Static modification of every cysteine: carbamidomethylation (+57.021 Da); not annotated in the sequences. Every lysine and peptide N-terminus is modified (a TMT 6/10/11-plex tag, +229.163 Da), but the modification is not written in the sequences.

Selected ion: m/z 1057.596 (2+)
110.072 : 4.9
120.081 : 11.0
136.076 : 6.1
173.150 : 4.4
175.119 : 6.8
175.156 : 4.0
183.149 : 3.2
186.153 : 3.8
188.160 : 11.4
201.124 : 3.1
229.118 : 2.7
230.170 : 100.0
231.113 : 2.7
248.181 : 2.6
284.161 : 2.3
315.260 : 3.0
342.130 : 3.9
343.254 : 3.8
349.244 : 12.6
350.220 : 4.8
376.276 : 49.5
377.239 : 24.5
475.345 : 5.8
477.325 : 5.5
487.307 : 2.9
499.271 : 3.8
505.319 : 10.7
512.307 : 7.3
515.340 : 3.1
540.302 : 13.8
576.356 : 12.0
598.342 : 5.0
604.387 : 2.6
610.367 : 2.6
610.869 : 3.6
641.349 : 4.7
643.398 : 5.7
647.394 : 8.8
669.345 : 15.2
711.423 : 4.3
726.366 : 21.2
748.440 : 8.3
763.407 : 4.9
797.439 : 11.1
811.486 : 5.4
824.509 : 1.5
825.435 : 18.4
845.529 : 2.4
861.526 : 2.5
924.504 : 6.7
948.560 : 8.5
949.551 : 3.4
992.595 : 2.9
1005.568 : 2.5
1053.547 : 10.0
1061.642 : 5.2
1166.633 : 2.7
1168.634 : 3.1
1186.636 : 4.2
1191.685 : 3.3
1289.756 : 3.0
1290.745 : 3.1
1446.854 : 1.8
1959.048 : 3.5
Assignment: FYEGVVELSLTAAEK (almost certain, 99%)
Intensity explained: 72%; Cleavages seen: 14 of 14; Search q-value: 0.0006; Precursor neutral mass: 2113.177 Da
Matched peaks:
* 120.081 = Imm-F
* 136.076 = Imm-Y
* 201.124 = int LS
* 229.118 = int VE
* 230.170 = tag ion
* 349.244 = a1
* 376.276 = y1
* 377.239 = b1
* 487.307 = y2-H2O
* 505.319 = y2
* 512.307 = a2
* 540.302 = b2
* 576.356 = y3
* 641.349 = a3
* 647.394 = y4
* 669.345 = b3
* 726.366 = b4
* 748.440 = y5
* 797.439 = a5
* 825.435 = b5
* 861.526 = y6
* 924.504 = b6
* 948.560 = y7
* 1053.547 = b7
* 1061.642 = y8
* 1166.633 = b8
* 1289.756 = y10

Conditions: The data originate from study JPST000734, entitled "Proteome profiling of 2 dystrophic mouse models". The sample is from Mus musculus. Digestion of the proteins employed trypsin. Spectra were acquired by HCD fragmentation; the instrument was Q Exactive.